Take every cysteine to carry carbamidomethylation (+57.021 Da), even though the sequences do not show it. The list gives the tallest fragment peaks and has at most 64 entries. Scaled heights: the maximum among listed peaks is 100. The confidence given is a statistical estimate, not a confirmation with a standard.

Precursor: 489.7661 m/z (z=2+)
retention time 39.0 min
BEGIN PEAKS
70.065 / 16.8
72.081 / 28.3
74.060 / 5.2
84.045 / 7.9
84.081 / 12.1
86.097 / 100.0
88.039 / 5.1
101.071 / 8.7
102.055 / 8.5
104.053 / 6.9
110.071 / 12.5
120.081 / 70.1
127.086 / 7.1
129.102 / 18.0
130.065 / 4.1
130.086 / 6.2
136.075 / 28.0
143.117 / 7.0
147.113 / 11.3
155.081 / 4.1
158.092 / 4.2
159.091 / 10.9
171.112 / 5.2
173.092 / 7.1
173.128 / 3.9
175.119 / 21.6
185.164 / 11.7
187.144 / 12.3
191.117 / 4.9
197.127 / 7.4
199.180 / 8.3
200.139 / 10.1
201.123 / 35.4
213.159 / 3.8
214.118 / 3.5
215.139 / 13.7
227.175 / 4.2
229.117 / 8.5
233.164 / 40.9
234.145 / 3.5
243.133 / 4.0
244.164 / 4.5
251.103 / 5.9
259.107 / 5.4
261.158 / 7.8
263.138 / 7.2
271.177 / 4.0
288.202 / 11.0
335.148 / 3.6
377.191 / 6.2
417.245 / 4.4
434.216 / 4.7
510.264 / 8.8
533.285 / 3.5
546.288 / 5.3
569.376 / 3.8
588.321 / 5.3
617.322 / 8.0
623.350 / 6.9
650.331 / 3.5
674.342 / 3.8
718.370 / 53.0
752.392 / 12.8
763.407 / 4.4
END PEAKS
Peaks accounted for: 175.12 [y1], 288.20 [y2], 417.25 [y3], 546.29 [y4], 617.32 [y5], 718.37 [y6], 261.16 [b2], 158.09 [y1-NH3], 271.18 [y2-NH3], 233.16 [a2], 155.08 [TA-H2O internal], 173.09 [TA internal], 187.14 [IT-CO internal], 197.13 [IT-H2O internal], 215.14 [IT internal], 243.13 [EL internal], 74.06 [Imm-T], 84.05 [Imm-E-H2O], 86.10 [Imm-L/I], 102.06 [Imm-E], 120.08 [Imm-F]
Match: FITAEELR, 0.99
PTMs: none | Monoisotopic mass: 977.5182 Da | Explained intensity: 52% | Backbone bonds with an ion: 6 of 7 | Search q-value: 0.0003 | From protein: Alpha-actinin-4 (ACTN4, O43707) | Protein positions: 861-868

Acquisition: The sample derives from Homo sapiens. Sample conditions: material: saliva. The peptides come from proteins digested with trypsin. These are HCD spectra acquired on Q Exactive.